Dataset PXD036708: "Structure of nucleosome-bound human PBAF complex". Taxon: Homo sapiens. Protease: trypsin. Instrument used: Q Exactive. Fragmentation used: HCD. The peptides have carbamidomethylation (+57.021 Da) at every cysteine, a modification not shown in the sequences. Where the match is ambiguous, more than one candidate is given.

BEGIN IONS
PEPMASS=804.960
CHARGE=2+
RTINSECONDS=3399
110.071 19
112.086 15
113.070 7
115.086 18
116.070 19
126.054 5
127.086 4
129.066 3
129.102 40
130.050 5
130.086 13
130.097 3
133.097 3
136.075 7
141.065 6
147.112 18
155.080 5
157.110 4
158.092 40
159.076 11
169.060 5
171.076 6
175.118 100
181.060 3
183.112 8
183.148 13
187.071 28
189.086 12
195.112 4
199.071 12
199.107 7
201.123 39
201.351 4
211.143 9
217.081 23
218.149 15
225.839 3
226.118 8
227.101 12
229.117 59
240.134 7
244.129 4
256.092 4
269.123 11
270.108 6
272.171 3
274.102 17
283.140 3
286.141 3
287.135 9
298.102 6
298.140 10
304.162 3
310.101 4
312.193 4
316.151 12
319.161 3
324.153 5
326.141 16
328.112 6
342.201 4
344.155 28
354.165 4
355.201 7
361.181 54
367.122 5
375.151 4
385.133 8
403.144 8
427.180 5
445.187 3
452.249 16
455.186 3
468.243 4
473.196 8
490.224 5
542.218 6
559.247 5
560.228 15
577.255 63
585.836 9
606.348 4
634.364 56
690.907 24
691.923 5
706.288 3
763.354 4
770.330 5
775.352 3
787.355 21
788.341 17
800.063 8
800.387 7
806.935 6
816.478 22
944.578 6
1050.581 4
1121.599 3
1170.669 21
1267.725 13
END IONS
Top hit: LDLPPEKPLTSSLAK
ID confidence: 99%
Mods: none
Molecular formula: C73H125N17O23
Matched intensity: 29%
Bond coverage: 8 of 14
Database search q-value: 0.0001
Protein: Bromodomain-containing protein 7 (BRD7, Q9NPI1)
Protein's organism: Homo sapiens
Observed mass: 1607.905 Da
Peak identities: 129.102 = y1-18, 130.086 = y1-17, 147.112 = y1, 201.123 = a2, 218.149 = y2, 229.117 = b2, 312.193 = int. PLT, 324.153 = int. PPE, 342.201 = b3, 452.249 = int. PPEK, 585.836 = y11(2+), 606.348 = y6, 634.364 = y12(2+), 690.907 = y13(2+), 816.478 = y8, 944.578 = y9, 1170.669 = y11, 1267.725 = y12